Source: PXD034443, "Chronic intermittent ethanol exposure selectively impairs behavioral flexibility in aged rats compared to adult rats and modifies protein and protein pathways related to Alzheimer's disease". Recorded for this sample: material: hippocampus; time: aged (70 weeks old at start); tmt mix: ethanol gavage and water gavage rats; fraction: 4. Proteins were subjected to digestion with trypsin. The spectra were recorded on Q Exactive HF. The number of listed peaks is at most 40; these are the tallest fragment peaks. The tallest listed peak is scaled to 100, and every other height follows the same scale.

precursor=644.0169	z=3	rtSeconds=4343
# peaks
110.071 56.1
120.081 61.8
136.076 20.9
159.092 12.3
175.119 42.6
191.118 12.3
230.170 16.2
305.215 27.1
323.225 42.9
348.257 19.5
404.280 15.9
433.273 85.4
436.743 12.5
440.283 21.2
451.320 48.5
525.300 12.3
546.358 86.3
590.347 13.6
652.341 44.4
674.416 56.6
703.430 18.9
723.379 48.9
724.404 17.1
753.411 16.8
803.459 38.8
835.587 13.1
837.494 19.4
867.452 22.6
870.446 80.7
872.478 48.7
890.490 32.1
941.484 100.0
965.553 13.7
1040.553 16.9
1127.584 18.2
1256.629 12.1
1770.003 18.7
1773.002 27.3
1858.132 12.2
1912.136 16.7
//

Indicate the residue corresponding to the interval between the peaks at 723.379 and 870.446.
For a gap of 147.067, the match is phenylalanine (F), with residue mass 147.068.

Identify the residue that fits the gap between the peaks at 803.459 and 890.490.
The spacing of 87.031 matches serine (S), whose residue mass is 87.032.

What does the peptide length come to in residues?
14 residues.

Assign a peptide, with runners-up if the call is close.
(+304.21)-QIQESVAFASQVYR
P(correct): 99%

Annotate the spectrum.
ion	m/z
F immonium	120.081
Y immonium	136.076
y1	175.119
intact tag	305.215
b1	433.273
b2	546.358
y5	652.341
b3	674.416
y6	723.379
b4	803.459
y7	870.446
b5-18	872.478
b5	890.490
y8	941.484
y9	1040.553
y10	1127.584
y11	1256.629